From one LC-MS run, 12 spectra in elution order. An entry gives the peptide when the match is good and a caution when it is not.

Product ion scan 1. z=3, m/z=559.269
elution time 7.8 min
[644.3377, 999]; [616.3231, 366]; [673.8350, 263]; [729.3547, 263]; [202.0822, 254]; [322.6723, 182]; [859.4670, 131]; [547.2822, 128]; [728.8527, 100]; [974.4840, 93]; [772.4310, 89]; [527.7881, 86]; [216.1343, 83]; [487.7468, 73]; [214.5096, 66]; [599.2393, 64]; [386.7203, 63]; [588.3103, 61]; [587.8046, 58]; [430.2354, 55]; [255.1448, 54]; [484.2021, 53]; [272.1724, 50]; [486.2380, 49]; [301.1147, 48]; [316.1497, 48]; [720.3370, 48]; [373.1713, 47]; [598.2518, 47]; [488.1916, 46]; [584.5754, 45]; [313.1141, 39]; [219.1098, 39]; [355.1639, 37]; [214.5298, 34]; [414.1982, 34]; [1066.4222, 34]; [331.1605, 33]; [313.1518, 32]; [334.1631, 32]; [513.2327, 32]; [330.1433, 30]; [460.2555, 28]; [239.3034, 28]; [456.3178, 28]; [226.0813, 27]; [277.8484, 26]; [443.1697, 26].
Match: SNQN[+0.9840]GK[+72.0211]DSKPSSTPR (90%)
Ion assignments:
[644.3377, 999] "y6"; [616.3231, 366] "y11++"; [673.8350, 263] "y12++"; [729.3547, 263] "y13-NH3++"; [202.0822, 254] "b2"; [322.6723, 182] "y6++"; [859.4670, 131] "y8"; [547.2822, 128] "y5"; [728.8527, 100] "y13-H2O++"; [974.4840, 93] "y9"; [772.4310, 89] "y7"; [527.7881, 86] "?"; [216.1343, 83] "int(SK)"; [487.7468, 73] "y9++"; [214.5096, 66] "?"; [599.2393, 64] "?"; [386.7203, 63] "y7++"; [588.3103, 61] "y10++ isotope"; [587.8046, 58] "y10++"; [430.2354, 55] "y8++"; [255.1448, 54] "y2-NH3"; [484.2021, 53] "?"; [272.1724, 50] "y2"; [486.2380, 49] "?"; [301.1147, 48] "int(QN[+0.9840]G)"; [316.1497, 48] "int(K[+72.0211]D)"; [720.3370, 48] "?"; [373.1713, 47] "int(N[+0.9840]GK[+72.0211])"; [598.2518, 47] "?"; [488.1916, 46] "?"; [584.5754, 45] "?"; [313.1141, 39] "b3-NH3"; [219.1098, 39] "?"; [355.1639, 37] "?"; [214.5298, 34] "?"; [414.1982, 34] "?"; [1066.4222, 34] "?"; [331.1605, 33] "int(DSK)"; [313.1518, 32] "int(DSK-H2O)"; [334.1631, 32] "?"; [513.2327, 32] "?"; [330.1433, 30] "b3"; [460.2555, 28] "y4"; [239.3034, 28] "?"; [456.3178, 28] "?"; [226.0813, 27] "?"; [277.8484, 26] "?"; [443.1697, 26] "?".

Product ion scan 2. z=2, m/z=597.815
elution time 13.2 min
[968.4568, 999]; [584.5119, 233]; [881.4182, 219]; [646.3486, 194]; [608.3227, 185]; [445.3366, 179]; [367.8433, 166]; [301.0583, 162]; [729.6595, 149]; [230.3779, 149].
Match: LLSGSESSSK[+72.0211]K (35%); else LLSGSESSSKK[+72.0211] (5%)
Localization is not certain.
Ion assignments, taking the likeliest candidate:
[968.4568, 999] "y9"; [584.5119, 233] "?"; [881.4182, 219] "y8"; [646.3486, 194] "?"; [608.3227, 185] "y5"; [445.3366, 179] "?"; [367.8433, 166] "?"; [301.0583, 162] "?"; [729.6595, 149] "?"; [230.3779, 149] "?".

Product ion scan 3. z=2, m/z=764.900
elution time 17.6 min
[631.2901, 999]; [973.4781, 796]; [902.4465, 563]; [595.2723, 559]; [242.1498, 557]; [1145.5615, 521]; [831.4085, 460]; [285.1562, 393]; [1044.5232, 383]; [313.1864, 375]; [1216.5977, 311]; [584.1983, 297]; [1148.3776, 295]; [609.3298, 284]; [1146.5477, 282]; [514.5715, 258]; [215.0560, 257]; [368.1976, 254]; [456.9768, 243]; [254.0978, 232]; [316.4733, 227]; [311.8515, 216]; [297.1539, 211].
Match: AAVAATAAAK[+72.0211]GNGGGGGR (40%)
Ion assignments:
[631.2901, 999] "y8"; [973.4781, 796] "y11"; [902.4465, 563] "y10"; [595.2723, 559] "?"; [242.1498, 557] "b3"; [1145.5615, 521] "y13"; [831.4085, 460] "y9"; [285.1562, 393] "?"; [1044.5232, 383] "y12"; [313.1864, 375] "b4"; [1216.5977, 311] "y14"; [584.1983, 297] "?"; [1148.3776, 295] "?"; [609.3298, 284] "b8-H2O"; [1146.5477, 282] "?"; [514.5715, 258] "?"; [215.0560, 257] "?"; [368.1976, 254] "?"; [456.9768, 243] "?"; [254.0978, 232] "?"; [316.4733, 227] "?"; [311.8515, 216] "?"; [297.1539, 211] "?".

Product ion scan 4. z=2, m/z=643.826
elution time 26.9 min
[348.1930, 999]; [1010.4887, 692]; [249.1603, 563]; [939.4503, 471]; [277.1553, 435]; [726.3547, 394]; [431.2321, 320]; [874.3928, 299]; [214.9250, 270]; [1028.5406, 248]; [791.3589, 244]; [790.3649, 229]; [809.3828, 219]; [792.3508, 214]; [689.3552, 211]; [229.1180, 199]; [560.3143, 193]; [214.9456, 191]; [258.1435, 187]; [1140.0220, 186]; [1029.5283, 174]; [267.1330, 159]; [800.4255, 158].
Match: LYASYEK[+72.0211]QGR (40%)
Ion assignments:
[348.1930, 999] "b3"; [1010.4887, 692] "y8"; [249.1603, 563] "a2"; [939.4503, 471] "y7"; [277.1553, 435] "b2"; [726.3547, 394] "?"; [431.2321, 320] "?"; [874.3928, 299] "?"; [214.9250, 270] "?"; [1028.5406, 248] "?"; [791.3589, 244] "?"; [790.3649, 229] "?"; [809.3828, 219] "?"; [792.3508, 214] "?"; [689.3552, 211] "y5"; [229.1180, 199] "?"; [560.3143, 193] "y4"; [214.9456, 191] "?"; [258.1435, 187] "?"; [1140.0220, 186] "?"; [1029.5283, 174] "?"; [267.1330, 159] "?"; [800.4255, 158] "?".

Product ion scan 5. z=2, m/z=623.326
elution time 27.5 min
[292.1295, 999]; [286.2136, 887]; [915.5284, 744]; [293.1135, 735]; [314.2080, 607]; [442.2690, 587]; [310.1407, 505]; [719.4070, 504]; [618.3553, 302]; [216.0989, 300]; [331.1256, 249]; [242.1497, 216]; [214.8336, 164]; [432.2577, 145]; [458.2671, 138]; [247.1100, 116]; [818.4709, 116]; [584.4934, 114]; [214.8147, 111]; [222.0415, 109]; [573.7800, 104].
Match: SGADPVTSVGK[+72.0211]R (85%)
Ion assignments:
[292.1295, 999] "?"; [286.2136, 887] "?"; [915.5284, 744] "y8"; [293.1135, 735] "?"; [314.2080, 607] "?"; [442.2690, 587] "?"; [310.1407, 505] "?"; [719.4070, 504] "y6"; [618.3553, 302] "y5"; [216.0989, 300] "b3"; [331.1256, 249] "b4"; [242.1497, 216] "?"; [214.8336, 164] "?"; [432.2577, 145] "y3"; [458.2671, 138] "y8++"; [247.1100, 116] "?"; [818.4709, 116] "y7"; [584.4934, 114] "?"; [214.8147, 111] "?"; [222.0415, 109] "?"; [573.7800, 104] "?".

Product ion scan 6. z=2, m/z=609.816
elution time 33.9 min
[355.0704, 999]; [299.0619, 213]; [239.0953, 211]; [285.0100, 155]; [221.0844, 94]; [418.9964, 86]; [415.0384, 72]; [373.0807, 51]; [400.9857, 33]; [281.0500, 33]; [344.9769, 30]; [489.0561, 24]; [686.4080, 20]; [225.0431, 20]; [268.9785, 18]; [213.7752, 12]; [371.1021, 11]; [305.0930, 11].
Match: SC[+57.0215]GLNPK[+72.0211]LEK with an M+1 precursor (25%); else SC[+57.0215]GLNPKLEK[+72.0211] with an M+1 precursor (15%)
Localization is not certain.
Ion assignments, taking the likeliest candidate:
[355.0704, 999] "?"; [299.0619, 213] "?"; [239.0953, 211] "?"; [285.0100, 155] "?"; [221.0844, 94] "?"; [418.9964, 86] "?"; [415.0384, 72] "?"; [373.0807, 51] "?"; [400.9857, 33] "?"; [281.0500, 33] "?"; [344.9769, 30] "?"; [489.0561, 24] "?"; [686.4080, 20] "y5"; [225.0431, 20] "?"; [268.9785, 18] "?"; [213.7752, 12] "?"; [371.1021, 11] "?"; [305.0930, 11] "b3".

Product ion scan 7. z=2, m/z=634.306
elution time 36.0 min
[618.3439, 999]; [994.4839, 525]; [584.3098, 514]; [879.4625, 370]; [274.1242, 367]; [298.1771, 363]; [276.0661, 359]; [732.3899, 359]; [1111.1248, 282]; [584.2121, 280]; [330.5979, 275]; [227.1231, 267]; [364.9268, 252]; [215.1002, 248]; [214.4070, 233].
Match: LC[+57.0215]DFNPK[+72.0211]SSK (35%)
Ion assignments:
[618.3439, 999] "y5"; [994.4839, 525] "y8"; [584.3098, 514] "?"; [879.4625, 370] "y7"; [274.1242, 367] "b2"; [298.1771, 363] "int(PK[+72.0211])"; [276.0661, 359] "int(C[+57.0215]D)"; [732.3899, 359] "y6"; [1111.1248, 282] "?"; [584.2121, 280] "?"; [330.5979, 275] "?"; [227.1231, 267] "?"; [364.9268, 252] "?"; [215.1002, 248] "?"; [214.4070, 233] "?".

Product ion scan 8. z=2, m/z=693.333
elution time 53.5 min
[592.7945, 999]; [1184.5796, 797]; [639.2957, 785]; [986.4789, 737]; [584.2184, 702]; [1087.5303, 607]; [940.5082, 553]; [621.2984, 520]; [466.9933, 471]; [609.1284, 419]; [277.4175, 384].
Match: NSPTFK[+72.0211]SFEEK (40%)
Ion assignments:
[592.7945, 999] "y9++"; [1184.5796, 797] "y9"; [639.2957, 785] "y5"; [986.4789, 737] "y7"; [584.2184, 702] "?"; [1087.5303, 607] "y8"; [940.5082, 553] "?"; [621.2984, 520] "?"; [466.9933, 471] "?"; [609.1284, 419] "?"; [277.4175, 384] "?".

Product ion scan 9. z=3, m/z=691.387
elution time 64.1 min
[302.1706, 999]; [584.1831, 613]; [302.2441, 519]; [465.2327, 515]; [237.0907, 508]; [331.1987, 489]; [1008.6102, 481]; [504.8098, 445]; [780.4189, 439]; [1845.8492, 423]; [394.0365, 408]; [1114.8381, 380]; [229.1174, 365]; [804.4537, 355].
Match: TK[+72.0211]YPTQSGKPPLLVSAPSK with an M+1 precursor (35%)
Ion assignments:
[302.1706, 999] "b2"; [584.1831, 613] "?"; [302.2441, 519] "?"; [465.2327, 515] "b3"; [237.0907, 508] "?"; [331.1987, 489] "y3"; [1008.6102, 481] "y10"; [504.8098, 445] "y10++"; [780.4189, 439] "?"; [1845.8492, 423] "?"; [394.0365, 408] "?"; [1114.8381, 380] "?"; [229.1174, 365] "?"; [804.4537, 355] "?".

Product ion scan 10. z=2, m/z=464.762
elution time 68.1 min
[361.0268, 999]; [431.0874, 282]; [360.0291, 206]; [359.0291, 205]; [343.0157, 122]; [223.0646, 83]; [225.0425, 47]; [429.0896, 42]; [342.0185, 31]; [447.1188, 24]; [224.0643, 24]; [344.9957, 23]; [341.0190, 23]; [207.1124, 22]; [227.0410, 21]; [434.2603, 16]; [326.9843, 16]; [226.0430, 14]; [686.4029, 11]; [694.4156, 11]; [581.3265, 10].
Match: FSLFK[+72.0211]SK (25%); else FSLFKSK[+72.0211] (15%)
Localization is not certain.
Ion assignments, taking the likeliest candidate:
[361.0268, 999] "?"; [431.0874, 282] "?"; [360.0291, 206] "?"; [359.0291, 205] "?"; [343.0157, 122] "?"; [223.0646, 83] "?"; [225.0425, 47] "?"; [429.0896, 42] "?"; [342.0185, 31] "?"; [447.1188, 24] "?"; [224.0643, 24] "?"; [344.9957, 23] "?"; [341.0190, 23] "?"; [207.1124, 22] "a2"; [227.0410, 21] "?"; [434.2603, 16] "y3"; [326.9843, 16] "?"; [226.0430, 14] "?"; [686.4029, 11] "?"; [694.4156, 11] "y5"; [581.3265, 10] "y4".

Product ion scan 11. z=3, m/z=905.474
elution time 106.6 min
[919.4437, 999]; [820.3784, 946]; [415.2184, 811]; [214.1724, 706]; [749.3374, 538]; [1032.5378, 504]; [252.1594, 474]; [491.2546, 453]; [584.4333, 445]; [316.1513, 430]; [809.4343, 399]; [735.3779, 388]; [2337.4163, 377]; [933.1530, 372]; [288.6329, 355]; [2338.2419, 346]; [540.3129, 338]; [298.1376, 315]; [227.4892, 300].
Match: K[+72.0211]DVPPSINTTNIDTLLVATDQTER with an M+1 precursor (40%)
Ion assignments:
[919.4437, 999] "y8"; [820.3784, 946] "y7"; [415.2184, 811] "b3"; [214.1724, 706] "?"; [749.3374, 538] "y6"; [1032.5378, 504] "y9"; [252.1594, 474] "?"; [491.2546, 453] "?"; [584.4333, 445] "?"; [316.1513, 430] "b2"; [809.4343, 399] "b7"; [735.3779, 388] "?"; [2337.4163, 377] "?"; [933.1530, 372] "?"; [288.6329, 355] "?"; [2338.2419, 346] "?"; [540.3129, 338] "?"; [298.1376, 315] "b2-H2O"; [227.4892, 300] "?".

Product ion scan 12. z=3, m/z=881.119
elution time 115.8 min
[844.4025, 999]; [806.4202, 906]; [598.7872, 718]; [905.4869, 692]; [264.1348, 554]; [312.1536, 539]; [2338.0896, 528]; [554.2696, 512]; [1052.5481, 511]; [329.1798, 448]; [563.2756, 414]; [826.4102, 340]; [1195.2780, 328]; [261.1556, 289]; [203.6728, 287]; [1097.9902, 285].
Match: QK[+72.0211]VEGTEPTTAFNLFVGNLNFNK with an M+1 precursor (40%)
Ion assignments:
[844.4025, 999] "b7"; [806.4202, 906] "y7"; [598.7872, 718] "b11-H2O++"; [905.4869, 692] "y8"; [264.1348, 554] "?"; [312.1536, 539] "b2-NH3"; [2338.0896, 528] "?"; [554.2696, 512] "?"; [1052.5481, 511] "y9"; [329.1798, 448] "b2"; [563.2756, 414] "b10-H2O++"; [826.4102, 340] "b7-H2O"; [1195.2780, 328] "?"; [261.1556, 289] "y2"; [203.6728, 287] "?"; [1097.9902, 285] "?".

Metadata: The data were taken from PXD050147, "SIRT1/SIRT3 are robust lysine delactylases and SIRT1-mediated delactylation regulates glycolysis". Species sampled: Homo sapiens. HepG2 cell lysates were digested in solution with trypsin. Peptides were enriched with pan anti-Kla or pan anti-Kac antibody beads in NETN buffer, eluted with 0.1% TFA, and analysed label-free on a Q Exactive HF. The peptides result from digestion with trypsin. Acquisition details: instrument Q Exactive HF, fragmentation HCD.